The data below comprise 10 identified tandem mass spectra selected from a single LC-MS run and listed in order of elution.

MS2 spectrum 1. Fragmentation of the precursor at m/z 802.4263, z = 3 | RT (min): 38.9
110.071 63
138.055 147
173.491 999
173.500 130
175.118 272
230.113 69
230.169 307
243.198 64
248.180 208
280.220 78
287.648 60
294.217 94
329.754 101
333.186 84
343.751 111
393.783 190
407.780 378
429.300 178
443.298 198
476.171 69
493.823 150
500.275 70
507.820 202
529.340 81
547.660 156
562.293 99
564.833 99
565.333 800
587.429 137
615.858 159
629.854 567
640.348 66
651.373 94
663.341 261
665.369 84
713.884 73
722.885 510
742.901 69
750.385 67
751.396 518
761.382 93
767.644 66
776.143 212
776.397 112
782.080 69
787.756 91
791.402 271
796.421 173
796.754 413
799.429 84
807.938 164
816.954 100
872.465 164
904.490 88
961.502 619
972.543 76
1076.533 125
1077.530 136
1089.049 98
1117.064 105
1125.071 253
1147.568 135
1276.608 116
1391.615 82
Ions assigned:
| m/z | ion |
|---|---|
| 175.118 | y1+ +R |
| 333.186 | y3+ +AS |
| 562.293 | y5+ +TQ |
| 663.341 | y6+ +T |
| 791.402 | y7+ +Q |
| 904.490 | y8+ +L |
| 961.502 | y9+ +G |
| 1076.533 | y10+ +D |
| 1147.568 | y11+ +A |
| 1276.608 | y12+ +E |
| 587.429 | b1+ +[TMT6plex]-K[TMT6plex] |
| 294.217 | b1++ |
| 343.751 | b2++ +V |
| 407.780 | b3++ +Q |
| 443.298 | b4++ +A |
| 507.820 | b5++ +E |
| 565.333 | b6++ +D |
| 629.854 | b7++ +E |
| 665.369 | b8++ +A |
| 722.885 | b9++ +D |
| 751.396 | b10++ +G |
| 807.938 | b11++ +L |
| 713.884 | b9-H2O++ |
| 799.429 | b11-NH3++ |
| 796.421 | p-H2O+++ |
| 796.754 | p-NH3+++ |
| 230.113 | internal-QT |
| 230.169 | tag ion |
| 1077.530 | y10+ iso1 |
Proposed peptide: [TMT6plex]-K[TMT6plex]VQAEDEADGLQTTQASR
Certainty: firm, 99%
Theoretical neutral mass: 2404.2600 Da | Residues the ladder does not order: T14-Q15, A16-S17

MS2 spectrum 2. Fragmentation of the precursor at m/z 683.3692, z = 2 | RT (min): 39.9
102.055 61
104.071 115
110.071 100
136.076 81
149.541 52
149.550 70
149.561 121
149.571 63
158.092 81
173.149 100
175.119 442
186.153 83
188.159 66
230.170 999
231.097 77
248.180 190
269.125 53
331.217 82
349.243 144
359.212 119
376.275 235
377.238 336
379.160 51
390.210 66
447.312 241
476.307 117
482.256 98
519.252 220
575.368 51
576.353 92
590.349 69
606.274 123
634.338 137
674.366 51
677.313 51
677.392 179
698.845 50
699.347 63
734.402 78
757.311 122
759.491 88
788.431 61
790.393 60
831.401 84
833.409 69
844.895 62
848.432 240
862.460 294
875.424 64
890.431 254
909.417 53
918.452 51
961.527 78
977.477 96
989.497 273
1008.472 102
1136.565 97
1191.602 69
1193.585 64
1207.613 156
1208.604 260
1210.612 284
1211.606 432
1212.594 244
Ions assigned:
| m/z | ion |
|---|---|
| 175.119 | y1+ +R |
| 833.409 | y8+ |
| 890.431 | y9+ +G |
| 989.497 | y10+ +V |
| 377.238 | b1+ +[TMT6plex]-F |
| 476.307 | b2+ +V |
| 590.349 | b4+ +GG |
| 734.402 | b6+ +SG |
| 862.460 | b7+ +Q |
| 961.527 | b8+ +V |
| 158.092 | y1-NH3+ |
| 349.243 | a1+ |
| 674.366 | p-H2O++ |
| 102.055 | imm E |
| 230.170 | tag ion |
Proposed peptide: [TMT6plex]-FVGGSGQVTER
Certainty: firm, 99%
Theoretical neutral mass: 1364.7251 Da | Residues the ladder does not order: S5-G6, T9-E10
Further peaks fit a co-eluting peptide: [TMT6plex]-EFQVDETNR, 2+, precursor 683.84. Ions: y3+ 390.210, y4+ 519.252, b3+ 634.338, b5+ 848.432, b6+ 977.477, y8+ 1008.472

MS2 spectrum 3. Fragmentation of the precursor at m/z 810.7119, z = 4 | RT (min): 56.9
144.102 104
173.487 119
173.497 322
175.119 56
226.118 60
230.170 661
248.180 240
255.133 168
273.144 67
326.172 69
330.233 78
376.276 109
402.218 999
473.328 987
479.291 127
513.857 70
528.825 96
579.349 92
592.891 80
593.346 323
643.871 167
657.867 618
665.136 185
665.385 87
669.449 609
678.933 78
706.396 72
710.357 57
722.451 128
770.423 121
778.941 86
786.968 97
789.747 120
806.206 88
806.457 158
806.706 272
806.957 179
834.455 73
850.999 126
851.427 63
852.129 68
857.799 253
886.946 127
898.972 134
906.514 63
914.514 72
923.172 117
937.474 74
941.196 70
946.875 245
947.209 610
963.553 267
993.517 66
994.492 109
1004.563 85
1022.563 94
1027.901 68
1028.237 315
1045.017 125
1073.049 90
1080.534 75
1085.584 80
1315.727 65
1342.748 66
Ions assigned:
| m/z | ion |
|---|---|
| 376.276 | y1+ +K[TMT6plex] |
| 473.328 | y2+ +P |
| 669.449 | y4+ +PV |
| 513.857 | y5++ +K[TMT6plex] |
| 592.891 | y7++ +SA |
| 678.933 | y9++ +TA |
| 722.451 | y10++ +S |
| 786.968 | y11++ +E |
| 850.999 | y12++ +Q |
| 963.553 | y14++ +PQ |
| 946.875 | y20+++ |
| 402.218 | b2+ +[TMT6plex]-GD |
| 479.291 | b5++ +PTK[TMT6plex] |
| 528.825 | b6++ +V |
| 593.346 | b7++ +E |
| 657.867 | b8++ +E |
| 706.396 | b9++ +P |
| 770.423 | b10++ +Q |
| 834.455 | b11++ +Q |
| 898.972 | b12++ +E |
| 857.799 | b18+++ |
| 923.172 | b20+++ +PV |
| 906.514 | y13-NH3++ |
| 806.206 | p-H2O++++ |
| 806.457 | p-NH3++++ |
| 226.118 | internal-PQ |
| 230.170 | tag ion |
| 806.706 | p-NH3++++ iso1 |
| 806.957 | p-NH3++++ iso2 |
| 947.209 | y20+++ iso1 |
Proposed peptide: [TMT6plex]-GDPTK[TMT6plex]VEEPQQESTASAK[TMT6plex]PVPK[TMT6plex]
Certainty: firm, 99%
Theoretical neutral mass: 3238.8220 Da | Residues the ladder does not order: G1-D2, P3-K5, T14-A15, S16-A17, P19-V20

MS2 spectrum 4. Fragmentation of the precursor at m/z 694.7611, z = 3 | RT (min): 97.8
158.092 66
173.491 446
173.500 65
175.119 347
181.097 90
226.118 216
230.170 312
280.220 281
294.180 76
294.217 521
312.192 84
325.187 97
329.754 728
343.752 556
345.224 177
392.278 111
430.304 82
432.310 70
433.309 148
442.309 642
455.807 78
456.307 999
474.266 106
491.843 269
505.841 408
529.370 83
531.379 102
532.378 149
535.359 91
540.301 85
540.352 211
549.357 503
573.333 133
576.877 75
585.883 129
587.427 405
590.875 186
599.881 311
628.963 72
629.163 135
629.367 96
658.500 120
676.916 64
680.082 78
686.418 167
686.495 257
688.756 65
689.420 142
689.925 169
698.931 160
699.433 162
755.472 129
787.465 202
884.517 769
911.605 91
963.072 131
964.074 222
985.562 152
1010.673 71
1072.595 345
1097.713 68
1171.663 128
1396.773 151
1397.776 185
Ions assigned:
| m/z | ion |
|---|---|
| 175.119 | y1+ +R |
| 345.224 | y3+ +VA |
| 474.266 | y4+ +E |
| 573.333 | y5+ +V |
| 686.418 | y6+ +L |
| 787.465 | y7+ +T |
| 884.517 | y8+ +P |
| 985.562 | y9+ +T |
| 1072.595 | y10+ +S |
| 1171.663 | y11+ +V |
| 1396.773 | y13+ +PQ |
| 587.427 | b1+ +[TMT6plex]-K[TMT6plex] |
| 294.217 | b1++ |
| 686.495 | b2+ +V |
| 343.752 | b2++ |
| 392.278 | b3++ +P |
| 911.605 | b4+ +Q |
| 456.307 | b4++ |
| 1010.673 | b5+ +V |
| 505.841 | b5++ |
| 1097.713 | b6+ +S |
| 549.357 | b6++ |
| 599.881 | b7++ +T |
| 698.931 | b9++ +PT |
| 755.472 | b10++ +L |
| 158.092 | y1-NH3+ |
| 540.352 | b6-H2O++ |
| 590.875 | b7-H2O++ |
| 689.925 | b9-H2O++ |
| 658.500 | a2+ |
| 688.756 | p-H2O+++ |
| 226.118 | internal-PQ |
| 294.180 | internal-PTL-H2O |
| 312.192 | internal-PTL |
| 325.187 | internal-VPQ |
| 540.301 | internal-PTLVE |
| 230.170 | tag ion |
| 699.433 | b9++ iso1 |
| 1397.776 | y13+ iso1 |
Proposed peptide: [TMT6plex]-K[TMT6plex]VPQVSTPTLVEVAR
Certainty: firm, 99%
Theoretical neutral mass: 2081.2614 Da | Residues the ladder does not order: V13-A14

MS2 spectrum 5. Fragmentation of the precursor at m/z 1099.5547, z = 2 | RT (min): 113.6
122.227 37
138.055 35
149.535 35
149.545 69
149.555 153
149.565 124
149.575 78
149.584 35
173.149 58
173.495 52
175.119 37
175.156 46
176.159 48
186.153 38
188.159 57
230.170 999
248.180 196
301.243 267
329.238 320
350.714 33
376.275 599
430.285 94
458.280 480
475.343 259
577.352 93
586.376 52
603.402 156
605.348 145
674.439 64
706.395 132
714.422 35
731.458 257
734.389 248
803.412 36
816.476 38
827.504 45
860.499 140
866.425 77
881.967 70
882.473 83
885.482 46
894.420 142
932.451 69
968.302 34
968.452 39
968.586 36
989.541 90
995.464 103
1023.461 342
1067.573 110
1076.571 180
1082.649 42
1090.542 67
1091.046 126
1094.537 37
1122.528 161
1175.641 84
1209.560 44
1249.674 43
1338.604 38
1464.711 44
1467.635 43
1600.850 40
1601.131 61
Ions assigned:
| m/z | ion |
|---|---|
| 376.275 | y1+ +K[TMT6plex] |
| 475.343 | y2+ +V |
| 603.402 | y3+ +Q |
| 674.439 | y4+ +A |
| 731.458 | y5+ +G |
| 860.499 | y6+ +E |
| 989.541 | y7+ +E |
| 1076.571 | y8+ +S |
| 1175.641 | y9+ +V |
| 1464.711 | y11+ +C[Carbamidomethyl]E |
| 329.238 | b1+ +[TMT6plex]-V |
| 458.280 | b2+ +E |
| 605.348 | b3+ +F |
| 734.389 | b4+ +E |
| 894.420 | b5+ +C[Carbamidomethyl] |
| 1023.461 | b6+ +E |
| 1122.528 | b7+ +V |
| 1209.560 | b8+ +S |
| 1338.604 | b9+ +E |
| 1467.635 | b10+ +E |
| 586.376 | y3-NH3+ |
| 301.243 | a1+ |
| 430.285 | a2+ |
| 577.352 | a3+ |
| 706.395 | a4+ |
| 866.425 | a5+ |
| 995.464 | a6+ |
| 1094.537 | a7+ |
| 1090.542 | p-H2O++ |
| 1091.046 | p-NH3++ |
| 230.170 | tag ion |
Proposed peptide: [TMT6plex]-VEFEC[Carbamidomethyl]EVSEEGAQVK[TMT6plex]
Certainty: firm, 99%
Theoretical neutral mass: 2197.0978 Da | Residues the ladder does not order: none

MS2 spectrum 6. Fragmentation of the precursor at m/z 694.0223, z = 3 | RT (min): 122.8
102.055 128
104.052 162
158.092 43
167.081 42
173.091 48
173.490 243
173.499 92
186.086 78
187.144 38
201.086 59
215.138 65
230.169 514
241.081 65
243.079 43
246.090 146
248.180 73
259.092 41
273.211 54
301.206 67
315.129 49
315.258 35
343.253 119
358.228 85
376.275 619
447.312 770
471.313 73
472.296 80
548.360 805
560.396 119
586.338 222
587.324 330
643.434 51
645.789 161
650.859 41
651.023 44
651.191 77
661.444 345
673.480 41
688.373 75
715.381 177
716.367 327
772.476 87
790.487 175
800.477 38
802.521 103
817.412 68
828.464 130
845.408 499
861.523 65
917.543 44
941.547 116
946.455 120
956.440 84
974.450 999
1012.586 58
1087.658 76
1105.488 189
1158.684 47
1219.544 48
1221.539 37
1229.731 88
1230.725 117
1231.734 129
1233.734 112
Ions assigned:
| m/z | ion |
|---|---|
| 376.275 | y1+ +K[TMT6plex] |
| 447.312 | y2+ +A |
| 548.360 | y3+ +T |
| 661.444 | y4+ +L |
| 790.487 | y5+ +E |
| 861.523 | y6+ +A |
| 343.253 | b1+ +[TMT6plex]-L |
| 472.296 | b2+ +E |
| 587.324 | b3+ +D |
| 716.367 | b4+ +E |
| 845.408 | b5+ +E |
| 974.450 | b6+ +E |
| 1105.488 | b7+ +M |
| 1219.544 | b8+ +N |
| 643.434 | y4-H2O+ |
| 772.476 | y5-H2O+ |
| 956.440 | b6-H2O+ |
| 315.258 | a1+ |
| 688.373 | a4+ |
| 817.412 | a5+ |
| 946.455 | a6+ |
| 158.092 | internal-NA-CO |
| 173.091 | internal-TA |
| 186.086 | internal-NA |
| 187.144 | internal-LT-CO |
| 201.086 | internal-AE |
| 215.138 | internal-LT |
| 241.081 | internal-EE-H2O |
| 246.090 | internal-MN |
| 259.092 | internal-EE |
| 315.129 | internal-NAE |
| 102.055 | imm E |
| 104.052 | imm M |
| 230.169 | tag ion |
Proposed peptide: [TMT6plex]-LEDEEEMNAELTAK[TMT6plex]
Certainty: firm, 99%
Theoretical neutral mass: 2079.0447 Da | Residues the ladder does not order: none

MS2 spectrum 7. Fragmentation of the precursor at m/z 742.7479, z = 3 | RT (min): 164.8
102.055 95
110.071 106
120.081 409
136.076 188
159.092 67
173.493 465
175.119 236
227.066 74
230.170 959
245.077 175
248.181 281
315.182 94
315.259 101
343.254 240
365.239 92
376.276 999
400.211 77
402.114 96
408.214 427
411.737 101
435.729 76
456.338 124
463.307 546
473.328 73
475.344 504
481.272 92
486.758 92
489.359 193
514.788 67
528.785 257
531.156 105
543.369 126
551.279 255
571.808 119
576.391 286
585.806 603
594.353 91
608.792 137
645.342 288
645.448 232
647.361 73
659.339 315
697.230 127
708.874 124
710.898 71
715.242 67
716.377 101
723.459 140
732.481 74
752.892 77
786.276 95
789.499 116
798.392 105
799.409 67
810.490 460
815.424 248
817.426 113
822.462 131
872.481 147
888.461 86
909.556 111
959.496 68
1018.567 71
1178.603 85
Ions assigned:
| m/z | ion |
|---|---|
| 376.276 | y1+ +K[TMT6plex] |
| 463.307 | y2+ +S |
| 576.391 | y3+ +I |
| 723.459 | y4+ +F |
| 810.490 | y5+ +S |
| 909.556 | y6+ +V |
| 315.182 | b3++ +[TMT6plex]-QRD |
| 815.424 | b5+ +AD |
| 408.214 | b5++ |
| 528.785 | b7++ +IQ |
| 585.806 | b8++ +N |
| 659.339 | b9++ +F |
| 708.874 | b10++ +V |
| 798.392 | b5-NH3+ |
| 120.081 | imm F |
| 230.170 | tag ion |
Proposed peptide: [TMT6plex]-QRDADIQNFVSFISK[TMT6plex]
Certainty: firm, 99%
Theoretical neutral mass: 2225.2210 Da | Residues the ladder does not order: Q1-D3, A4-D5, I6-Q7

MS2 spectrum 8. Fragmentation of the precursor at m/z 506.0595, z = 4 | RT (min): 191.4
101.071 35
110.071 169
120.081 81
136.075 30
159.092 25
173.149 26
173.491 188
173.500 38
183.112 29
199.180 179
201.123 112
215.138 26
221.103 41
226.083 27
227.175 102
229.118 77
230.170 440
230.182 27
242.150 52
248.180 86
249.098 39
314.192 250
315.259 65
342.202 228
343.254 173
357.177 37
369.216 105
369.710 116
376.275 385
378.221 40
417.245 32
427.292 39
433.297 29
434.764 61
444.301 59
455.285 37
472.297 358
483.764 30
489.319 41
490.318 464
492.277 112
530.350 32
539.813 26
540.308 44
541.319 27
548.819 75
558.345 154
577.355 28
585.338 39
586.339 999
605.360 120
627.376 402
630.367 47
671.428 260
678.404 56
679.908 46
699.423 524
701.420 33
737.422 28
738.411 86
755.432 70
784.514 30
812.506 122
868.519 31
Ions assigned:
| m/z | ion |
|---|---|
| 376.275 | y1+ +K[TMT6plex] |
| 490.318 | y2+ +N |
| 627.376 | y3+ +H |
| 314.192 | y3++ |
| 755.432 | y4+ +Q |
| 378.221 | y4++ |
| 868.519 | y5+ +L |
| 434.764 | y5++ |
| 492.277 | y6++ +D |
| 548.819 | y7++ +L |
| 605.360 | y8++ +L |
| 343.254 | b1+ +[TMT6plex]-L |
| 472.297 | b2+ +E |
| 586.339 | b3+ +N |
| 699.423 | b4+ +L |
| 812.506 | b5+ +L |
| 737.422 | y4-H2O+ |
| 738.411 | y4-NH3+ |
| 369.710 | y4-NH3++ |
| 483.764 | y6-NH3++ |
| 539.813 | y7-H2O++ |
| 540.308 | y7-NH3++ |
| 315.259 | a1+ |
| 444.301 | a2+ |
| 558.345 | a3+ |
| 671.428 | a4+ |
| 784.514 | a5+ |
| 199.180 | internal-LL-CO |
| 201.123 | internal-LD-CO |
| 227.175 | internal-LL |
| 229.118 | internal-LD |
| 242.150 | internal-LQ |
| 342.202 | internal-LLD |
| 357.177 | internal-ENL |
| 455.285 | internal-LLLD |
| 101.071 | imm Q |
| 110.071 | imm H |
| 230.170 | tag ion |
Proposed peptide: [TMT6plex]-LENLLLLDLQHNK[TMT6plex]
Certainty: firm, 99%
Theoretical neutral mass: 2020.2087 Da | Residues the ladder does not order: none

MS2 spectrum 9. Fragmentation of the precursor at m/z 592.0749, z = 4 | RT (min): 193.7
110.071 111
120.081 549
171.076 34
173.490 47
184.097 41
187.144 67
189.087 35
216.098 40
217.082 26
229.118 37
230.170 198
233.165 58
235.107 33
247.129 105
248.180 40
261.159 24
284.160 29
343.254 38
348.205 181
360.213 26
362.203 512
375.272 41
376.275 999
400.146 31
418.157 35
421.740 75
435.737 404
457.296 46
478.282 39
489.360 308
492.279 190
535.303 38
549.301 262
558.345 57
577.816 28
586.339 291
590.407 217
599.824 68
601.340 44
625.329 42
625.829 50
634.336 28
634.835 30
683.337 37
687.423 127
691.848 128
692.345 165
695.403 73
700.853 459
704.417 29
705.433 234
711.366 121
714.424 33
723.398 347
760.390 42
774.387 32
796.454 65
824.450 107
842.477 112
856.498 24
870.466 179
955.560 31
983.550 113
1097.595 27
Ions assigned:
| m/z | ion |
|---|---|
| 376.275 | y1+ +K[TMT6plex] |
| 489.360 | y2+ +I |
| 590.407 | y3+ +T |
| 705.433 | y4+ +D |
| 343.254 | b1+ +[TMT6plex]-L |
| 457.296 | b2+ +N |
| 586.339 | b3+ +E |
| 723.398 | b4+ +H |
| 362.203 | b4++ |
| 870.466 | b5+ +F |
| 435.737 | b5++ |
| 983.550 | b6+ +L |
| 492.279 | b6++ |
| 1097.595 | b7+ +N |
| 549.301 | b7++ |
| 599.824 | b8++ +T |
| 700.853 | b10++ +SD |
| 774.387 | b11++ +F |
| 687.423 | y4-H2O+ |
| 634.336 | b9-H2O++ |
| 691.848 | b10-H2O++ |
| 692.345 | b10-NH3++ |
| 558.345 | a3+ |
| 695.403 | a4+ |
| 842.477 | a5+ |
| 955.560 | a6+ |
| 171.076 | internal-TS-H2O |
| 189.087 | internal-TS |
| 216.098 | internal-NT |
| 217.082 | internal-DT |
| 229.118 | internal-LD |
| 233.165 | internal-FL-CO |
| 261.159 | internal-FL |
| 418.157 | internal-NTSD |
| 110.071 | imm H |
| 120.081 | imm F |
| 230.170 | tag ion |
| 634.835 | b9-H2O++ iso1 |
Proposed peptide: [TMT6plex]-LNEHFLNTSDFLDTIK[TMT6plex]
Certainty: firm, 99%
Theoretical neutral mass: 2364.2731 Da | Residues the ladder does not order: S9-D10

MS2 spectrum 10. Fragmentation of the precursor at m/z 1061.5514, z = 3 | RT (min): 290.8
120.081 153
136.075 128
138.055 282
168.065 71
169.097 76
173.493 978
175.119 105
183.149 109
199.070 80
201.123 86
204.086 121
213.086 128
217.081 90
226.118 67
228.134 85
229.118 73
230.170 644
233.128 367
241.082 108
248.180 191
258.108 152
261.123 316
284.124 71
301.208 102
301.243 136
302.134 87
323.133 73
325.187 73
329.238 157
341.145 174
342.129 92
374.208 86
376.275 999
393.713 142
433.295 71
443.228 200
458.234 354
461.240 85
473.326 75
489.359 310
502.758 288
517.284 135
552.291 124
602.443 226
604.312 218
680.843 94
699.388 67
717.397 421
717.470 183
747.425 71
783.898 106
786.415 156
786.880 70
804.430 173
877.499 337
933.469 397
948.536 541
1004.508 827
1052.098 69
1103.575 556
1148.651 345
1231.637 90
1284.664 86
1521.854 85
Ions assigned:
| m/z | ion |
|---|---|
| 376.275 | y1+ +K[TMT6plex] |
| 489.359 | y2+ +I |
| 602.443 | y3+ +L |
| 717.470 | y4+ +D |
| 877.499 | y5+ +C[Carbamidomethyl] |
| 948.536 | y6+ +A |
| 1148.651 | y8+ +SI |
| 1521.854 | y11+ +PYI |
| 301.208 | b1+ +[TMT6plex]-A |
| 517.284 | b3+ +SE |
| 604.312 | b4+ +S |
| 717.397 | b5+ +I |
| 804.430 | b6+ +S |
| 933.469 | b7+ +E |
| 1004.508 | b8+ +A |
| 1103.575 | b9+ +V |
| 1231.637 | b10+ +Q |
| 699.388 | b5-H2O+ |
| 786.415 | b6-H2O+ |
| 169.097 | internal-AP |
| 199.070 | internal-SE-H2O |
| 201.123 | internal-SI |
| 217.081 | internal-SE |
| 228.134 | internal-VQ |
| 229.118 | internal-DL |
| 233.128 | internal-PY-CO |
| 258.108 | internal-QE |
| 261.123 | internal-PY |
| 284.124 | internal-TEA-H2O |
| 302.134 | internal-TEA |
| 374.208 | internal-PYI |
| 461.240 | internal-PYIS |
| 136.075 | imm Y |
| 230.170 | tag ion |
Proposed peptide: [TMT6plex]-ASESISEAVQETEAPYISIAC[Carbamidomethyl]DLIK[TMT6plex]
Certainty: firm, 99%
Theoretical neutral mass: 3181.6470 Da | Residues the ladder does not order: S2-E3, E11-A14, P15-I17, S18-I19

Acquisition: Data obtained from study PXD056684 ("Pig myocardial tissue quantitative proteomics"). Biological source: Sus scrofa domesticus. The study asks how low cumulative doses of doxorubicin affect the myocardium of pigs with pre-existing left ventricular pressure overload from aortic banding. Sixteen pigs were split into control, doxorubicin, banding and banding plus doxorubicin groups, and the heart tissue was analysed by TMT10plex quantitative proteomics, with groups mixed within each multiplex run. Conditions of this sample: strain: Large White; material: myocardial tissue. The peptides come from proteins digested with trypsin. Instrument = Orbitrap Fusion; fragmentation = HCD.